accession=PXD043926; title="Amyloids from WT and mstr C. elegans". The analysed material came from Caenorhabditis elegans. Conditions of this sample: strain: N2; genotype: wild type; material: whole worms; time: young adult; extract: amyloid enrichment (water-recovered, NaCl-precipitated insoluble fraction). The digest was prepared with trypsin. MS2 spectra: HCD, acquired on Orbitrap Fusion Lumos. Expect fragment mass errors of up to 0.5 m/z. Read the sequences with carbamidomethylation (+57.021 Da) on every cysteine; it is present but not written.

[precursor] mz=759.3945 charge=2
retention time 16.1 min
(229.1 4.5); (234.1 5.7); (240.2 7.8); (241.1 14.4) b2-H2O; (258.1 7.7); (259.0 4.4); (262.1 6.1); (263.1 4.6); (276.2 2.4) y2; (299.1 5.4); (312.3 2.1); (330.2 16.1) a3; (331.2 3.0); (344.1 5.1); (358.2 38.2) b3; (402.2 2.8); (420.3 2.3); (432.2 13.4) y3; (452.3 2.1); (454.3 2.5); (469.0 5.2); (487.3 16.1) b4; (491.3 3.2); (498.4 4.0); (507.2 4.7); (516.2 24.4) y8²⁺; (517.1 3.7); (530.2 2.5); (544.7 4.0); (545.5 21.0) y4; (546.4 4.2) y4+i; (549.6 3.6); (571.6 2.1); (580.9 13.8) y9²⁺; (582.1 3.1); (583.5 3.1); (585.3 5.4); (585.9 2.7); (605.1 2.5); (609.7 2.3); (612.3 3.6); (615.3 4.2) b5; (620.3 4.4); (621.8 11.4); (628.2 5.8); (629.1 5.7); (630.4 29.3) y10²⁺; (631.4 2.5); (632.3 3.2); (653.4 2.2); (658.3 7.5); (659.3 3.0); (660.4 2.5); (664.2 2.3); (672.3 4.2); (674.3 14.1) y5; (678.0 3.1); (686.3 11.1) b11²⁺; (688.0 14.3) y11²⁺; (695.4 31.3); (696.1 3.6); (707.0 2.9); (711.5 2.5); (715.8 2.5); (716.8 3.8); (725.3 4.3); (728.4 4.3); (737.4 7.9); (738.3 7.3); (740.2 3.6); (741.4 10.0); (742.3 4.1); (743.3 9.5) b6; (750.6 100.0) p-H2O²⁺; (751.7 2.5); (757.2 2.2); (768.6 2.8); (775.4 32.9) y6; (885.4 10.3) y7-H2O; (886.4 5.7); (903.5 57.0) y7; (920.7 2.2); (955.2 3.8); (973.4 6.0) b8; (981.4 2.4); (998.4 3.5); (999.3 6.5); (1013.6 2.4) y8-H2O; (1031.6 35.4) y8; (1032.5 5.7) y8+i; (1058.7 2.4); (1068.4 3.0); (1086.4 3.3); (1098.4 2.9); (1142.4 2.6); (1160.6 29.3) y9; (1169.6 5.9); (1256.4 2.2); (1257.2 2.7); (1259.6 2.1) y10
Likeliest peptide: (+42.01)-TDVEKQTEIREK - 99%
Mods: acetylation on the N-terminus; Chemical formula: C63H108N18O25; Precursor mass error: +0.8 ppm; Protein match: Large ribosomal subunit protein uL5A (rpl-11.1, Q94300); Species: Caenorhabditis elegans; Order taken from the database: none